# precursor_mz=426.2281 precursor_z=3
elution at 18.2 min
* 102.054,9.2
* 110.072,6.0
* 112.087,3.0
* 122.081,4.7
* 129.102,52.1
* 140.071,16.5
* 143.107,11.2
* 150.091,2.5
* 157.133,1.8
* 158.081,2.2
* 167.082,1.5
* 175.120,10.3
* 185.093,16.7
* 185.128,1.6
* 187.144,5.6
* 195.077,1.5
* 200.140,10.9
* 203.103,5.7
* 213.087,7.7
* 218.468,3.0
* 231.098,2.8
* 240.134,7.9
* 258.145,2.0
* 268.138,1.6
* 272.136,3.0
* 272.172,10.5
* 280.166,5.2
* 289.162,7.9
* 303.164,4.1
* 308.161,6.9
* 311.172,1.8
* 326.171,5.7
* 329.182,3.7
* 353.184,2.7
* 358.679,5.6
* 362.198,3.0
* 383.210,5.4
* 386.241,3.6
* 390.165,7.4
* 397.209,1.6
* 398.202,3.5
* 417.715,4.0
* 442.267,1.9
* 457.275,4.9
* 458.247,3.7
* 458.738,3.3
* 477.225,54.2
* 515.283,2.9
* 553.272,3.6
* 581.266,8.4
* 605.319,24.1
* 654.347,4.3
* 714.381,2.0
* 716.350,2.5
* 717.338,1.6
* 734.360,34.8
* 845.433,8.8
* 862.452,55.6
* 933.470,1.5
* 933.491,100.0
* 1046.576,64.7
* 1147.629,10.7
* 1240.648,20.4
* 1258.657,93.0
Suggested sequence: ETLAKEKGMNR (prob. 0.99)
Modifications: none
Elemental formula: C52H93N17O18S
Calculated mass: 1275.6605 Da
Bonds covered: 9 of 10
Fragment matches: 175.120 (y1); 289.162 (y2); 477.225 (y4); 605.319 (y5); 303.164 (y5²⁺); 734.360 (y6); 862.452 (y7); 933.491 (y8); 1046.576 (y9); 1147.629 (y10); 383.210 (y10³⁺); 231.098 (b2); 272.136 (y2-NH3); 716.350 (y6-H2O); 717.338 (y6-NH3); 358.679 (y6-H2O²⁺); 845.433 (y7-NH3); 458.247 (y8-H2O²⁺); 458.738 (y8-NH3²⁺); 515.283 (y9-NH3²⁺); 213.087 (b2-H2O); 326.171 (b3-H2O); 397.209 (b4-H2O); 654.347 (b6-H2O); 102.054 (a1); 203.103 (a2); 157.133 (internal LA-CO); 185.128 (internal LA); 200.140 (internal AK); 240.134 (internal KE-H2O); 258.145 (internal KE); 311.172 (internal AKE-H2O); 329.182 (internal AKE); 386.241 (internal KEK); 442.267 (internal LAKE); 457.275 (internal AKEK); 112.087 (Imm-R-NH3)

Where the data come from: Organism of origin: Homo sapiens. The spectra come from peptides that were not subjected to protease digestion. Spectra were acquired on orbitrap.